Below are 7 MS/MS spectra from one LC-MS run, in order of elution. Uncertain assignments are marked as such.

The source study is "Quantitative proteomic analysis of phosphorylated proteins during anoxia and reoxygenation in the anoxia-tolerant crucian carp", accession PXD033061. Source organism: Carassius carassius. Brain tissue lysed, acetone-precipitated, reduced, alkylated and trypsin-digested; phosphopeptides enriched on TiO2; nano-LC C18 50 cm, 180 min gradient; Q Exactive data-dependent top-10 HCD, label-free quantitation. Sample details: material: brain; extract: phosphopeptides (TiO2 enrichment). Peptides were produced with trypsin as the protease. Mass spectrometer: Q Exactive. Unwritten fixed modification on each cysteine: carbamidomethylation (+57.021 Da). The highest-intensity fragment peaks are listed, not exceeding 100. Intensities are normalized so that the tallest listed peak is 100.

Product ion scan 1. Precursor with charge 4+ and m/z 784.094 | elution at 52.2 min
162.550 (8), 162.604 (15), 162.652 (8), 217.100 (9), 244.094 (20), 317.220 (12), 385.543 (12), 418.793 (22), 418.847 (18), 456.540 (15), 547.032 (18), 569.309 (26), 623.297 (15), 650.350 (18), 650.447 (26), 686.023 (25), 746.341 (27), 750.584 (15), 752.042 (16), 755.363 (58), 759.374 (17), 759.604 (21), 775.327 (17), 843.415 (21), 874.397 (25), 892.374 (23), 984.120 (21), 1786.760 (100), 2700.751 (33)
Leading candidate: DQGTS[Phospho]TSHLNLISGGHM[Oxidation]ETASSAADHDGIK (10%); DQGTSTSHLNLISGGHM[Oxidation]ETAS[Phospho]SAADHDGIK (10%); DQGTSTS[Phospho]HLNLISGGHM[Oxidation]ETASSAADHDGIK (10%); DQGTSTSHLNLIS[Phospho]GGHM[Oxidation]ETASSAADHDGIK (10%)
The fragments leave the site open.
Annotated peaks for the leading candidate:
- y3, 317.220
- y5, 569.309
- y7, 755.363
- y18, 1786.760
- b2, 244.094
- b14++, 746.341
- precursor-H3PO4++++, 759.604

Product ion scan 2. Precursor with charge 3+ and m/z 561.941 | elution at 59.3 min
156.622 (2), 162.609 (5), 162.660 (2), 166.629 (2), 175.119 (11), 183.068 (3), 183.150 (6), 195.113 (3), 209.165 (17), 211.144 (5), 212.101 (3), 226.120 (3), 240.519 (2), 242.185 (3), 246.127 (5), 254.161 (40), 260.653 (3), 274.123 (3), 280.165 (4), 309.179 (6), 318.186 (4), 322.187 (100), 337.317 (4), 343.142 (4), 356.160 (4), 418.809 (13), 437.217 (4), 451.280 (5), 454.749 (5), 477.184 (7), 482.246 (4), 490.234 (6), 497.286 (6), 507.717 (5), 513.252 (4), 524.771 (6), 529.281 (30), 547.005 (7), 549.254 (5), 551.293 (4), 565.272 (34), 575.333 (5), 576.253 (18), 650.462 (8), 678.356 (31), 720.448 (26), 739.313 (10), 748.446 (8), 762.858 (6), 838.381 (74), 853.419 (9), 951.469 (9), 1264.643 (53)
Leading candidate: RPS[Phospho]KSPLCLQDFR (70%); RPSKS[Phospho]PLCLQDFR (25%)
The fragments leave the site open.
Annotated peaks for the leading candidate:
- y1, 175.119
- y2, 322.187
- y3, 437.217
- y4, 565.272
- y5, 678.356
- y6, 838.381
- y7, 951.469
- b2, 254.161
- b4, 549.254
- b4-H3PO4, 451.280
- b6-H3PO4++, 318.186
- b7-H3PO4, 748.446
- b11-H3PO4, 1264.643
- precursor-H3PO4+++, 529.281
- int. PL-CO, 183.150
- int. PL, 211.144
- int. LC-CO, 246.127
- int. LC, 274.123

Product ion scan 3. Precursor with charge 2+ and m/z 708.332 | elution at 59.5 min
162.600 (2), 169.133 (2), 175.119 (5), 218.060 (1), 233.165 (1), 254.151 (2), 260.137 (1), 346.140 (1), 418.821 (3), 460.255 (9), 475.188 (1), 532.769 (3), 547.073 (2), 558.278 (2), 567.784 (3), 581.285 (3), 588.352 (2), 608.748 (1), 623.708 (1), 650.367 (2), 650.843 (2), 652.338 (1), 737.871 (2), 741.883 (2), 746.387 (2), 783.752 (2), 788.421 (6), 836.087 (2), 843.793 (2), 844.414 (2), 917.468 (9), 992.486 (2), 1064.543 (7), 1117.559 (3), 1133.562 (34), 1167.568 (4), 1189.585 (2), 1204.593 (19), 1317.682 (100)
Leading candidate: IAS[Phospho]FEEAKGLDR (99%)
Modified residues: phosphorylation on S3
Bond coverage: 6 of 11
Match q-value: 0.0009
Order not fixed by the main ion series: I1-S3, E6-A7, G9-D11
Annotated peaks:
- y1, 175.119
- y4, 460.255
- y5, 588.352
- y7, 788.421
- y8, 917.468
- y9, 1064.543
- y9++, 532.769
- y10-H3PO4, 1133.562
- y11-H3PO4, 1204.593
- b3-H3PO4, 254.151

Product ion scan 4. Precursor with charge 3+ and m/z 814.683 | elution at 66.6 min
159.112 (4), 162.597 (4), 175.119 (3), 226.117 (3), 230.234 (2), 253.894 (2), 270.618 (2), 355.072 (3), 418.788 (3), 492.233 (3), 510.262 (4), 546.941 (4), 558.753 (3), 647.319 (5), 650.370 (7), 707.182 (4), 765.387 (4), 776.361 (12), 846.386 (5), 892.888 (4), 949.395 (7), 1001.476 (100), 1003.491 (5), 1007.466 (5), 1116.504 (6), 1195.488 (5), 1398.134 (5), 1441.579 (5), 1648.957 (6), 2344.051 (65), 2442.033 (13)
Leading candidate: RIS[Phospho]DNVDSVEMDPQEHSFTR (50%); RISDNVDS[Phospho]VEMDPQEHSFTR (40%)
The fragments leave the site open.
Annotated peaks for the leading candidate:
- y1, 175.119
- y4, 510.262
- y5, 647.319
- y6, 776.361
- y8, 1001.476
- y9, 1116.504
- y9++, 558.753
- b10, 1195.488
- b12, 1441.579
- y8-H2O++, 492.233
- precursor, 2442.033
- int. PQ, 226.117

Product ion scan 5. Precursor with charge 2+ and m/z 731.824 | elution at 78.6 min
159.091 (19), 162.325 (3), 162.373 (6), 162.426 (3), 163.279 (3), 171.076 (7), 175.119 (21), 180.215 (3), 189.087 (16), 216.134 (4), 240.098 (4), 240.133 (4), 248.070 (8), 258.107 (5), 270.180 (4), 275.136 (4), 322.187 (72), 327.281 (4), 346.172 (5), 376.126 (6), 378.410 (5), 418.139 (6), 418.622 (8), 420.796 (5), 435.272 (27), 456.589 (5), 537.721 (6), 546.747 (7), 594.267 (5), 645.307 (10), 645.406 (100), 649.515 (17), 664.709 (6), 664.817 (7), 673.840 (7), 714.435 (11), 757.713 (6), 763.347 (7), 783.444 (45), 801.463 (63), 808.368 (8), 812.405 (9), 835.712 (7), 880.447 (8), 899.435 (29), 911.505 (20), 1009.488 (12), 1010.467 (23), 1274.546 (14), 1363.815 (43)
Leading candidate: STSCQSS[Phospho]PLIFR (99%)
Modified residues: phosphorylation on S7
Bond coverage: 8 of 11
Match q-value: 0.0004
Order not fixed by the main ion series: S1-T2, C4-Q5, P8-L9
Annotated peaks:
- y1, 175.119
- y2, 322.187
- y3, 435.272
- y5, 645.406
- y6, 812.405
- y7, 899.435
- y9++, 594.267
- y10, 1274.546
- b2, 189.087
- y6-H3PO4, 714.435
- y7-H3PO4, 801.463
- y8-H2O, 1009.488
- y8-NH3, 1010.467
- b2-H2O, 171.076
- b3-H2O, 258.107
- b4-H2O, 418.139
- int. SC, 248.070
- int. SCQ, 376.126

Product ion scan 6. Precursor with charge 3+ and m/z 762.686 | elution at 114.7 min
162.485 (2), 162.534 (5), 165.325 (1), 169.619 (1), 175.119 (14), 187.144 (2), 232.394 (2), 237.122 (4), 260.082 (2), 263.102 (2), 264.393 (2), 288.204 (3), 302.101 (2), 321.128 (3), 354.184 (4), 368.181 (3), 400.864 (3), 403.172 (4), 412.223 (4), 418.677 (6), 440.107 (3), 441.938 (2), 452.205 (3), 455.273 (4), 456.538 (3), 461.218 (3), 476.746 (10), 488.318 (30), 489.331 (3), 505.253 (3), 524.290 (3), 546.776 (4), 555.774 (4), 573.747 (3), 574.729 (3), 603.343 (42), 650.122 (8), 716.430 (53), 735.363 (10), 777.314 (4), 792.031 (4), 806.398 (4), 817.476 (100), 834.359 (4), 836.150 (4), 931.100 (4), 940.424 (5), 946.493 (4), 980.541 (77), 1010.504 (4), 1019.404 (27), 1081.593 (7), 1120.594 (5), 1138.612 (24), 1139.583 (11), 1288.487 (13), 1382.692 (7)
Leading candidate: KRTS[Phospho]S[Phospho]IADEGTYTLDSIIR (65%); KRT[Phospho]SS[Phospho]IADEGTYTLDSIIR (25%)
The fragments leave the site open.
Annotated peaks for the leading candidate:
- y1, 175.119
- y2, 288.204
- y4, 488.318
- y5, 603.343
- y6, 716.430
- y7, 817.476
- y8, 980.541
- y9, 1081.593
- y10, 1138.612
- y12, 1382.692
- b8, 1019.404
- b9++, 574.729
- y10-H2O, 1120.594
- b4-H3PO4, 455.273
- b6-H3PO4, 735.363
- b6-H3PO4++, 368.181
- b7-H3PO4, 806.398
- b8-H3PO4++, 461.218
- b11-H2O, 1288.487
- b13-NH3++, 777.314
- int. DEG, 302.101

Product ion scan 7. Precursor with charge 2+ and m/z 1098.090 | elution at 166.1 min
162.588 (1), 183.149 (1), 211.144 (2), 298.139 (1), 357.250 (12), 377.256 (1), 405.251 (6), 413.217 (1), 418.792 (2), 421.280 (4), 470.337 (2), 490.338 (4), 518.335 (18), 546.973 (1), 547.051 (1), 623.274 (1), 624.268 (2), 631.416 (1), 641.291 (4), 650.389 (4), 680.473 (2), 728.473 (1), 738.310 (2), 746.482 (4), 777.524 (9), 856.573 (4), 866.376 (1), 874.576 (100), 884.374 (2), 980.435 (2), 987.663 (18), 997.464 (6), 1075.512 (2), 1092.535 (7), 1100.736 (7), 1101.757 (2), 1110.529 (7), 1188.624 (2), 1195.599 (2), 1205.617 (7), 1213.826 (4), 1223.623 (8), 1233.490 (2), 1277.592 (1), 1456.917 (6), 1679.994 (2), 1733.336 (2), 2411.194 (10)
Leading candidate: TGS[Phospho]LDGQNELLLPPPIIPLK (45%); T[Phospho]GSLDGQNELLLPPPIIPLK (45%)
The fragments leave the site open.
Annotated peaks for the leading candidate:
- y3, 357.250
- y4, 470.337
- y6, 680.473
- y7, 777.524
- y8, 874.576
- y9, 987.663
- y10, 1100.736
- y11, 1213.826
- y13, 1456.917
- b7-H3PO4, 641.291
- b9-H3PO4, 884.374
- b10-H3PO4, 997.464
- b12-H3PO4, 1223.623
- int. LP-CO, 183.149
- int. LP, 211.144
- int. LPPP, 405.251
- int. LLPP, 421.280
- int. PPPII, 518.335
- int. PPIIPL, 631.416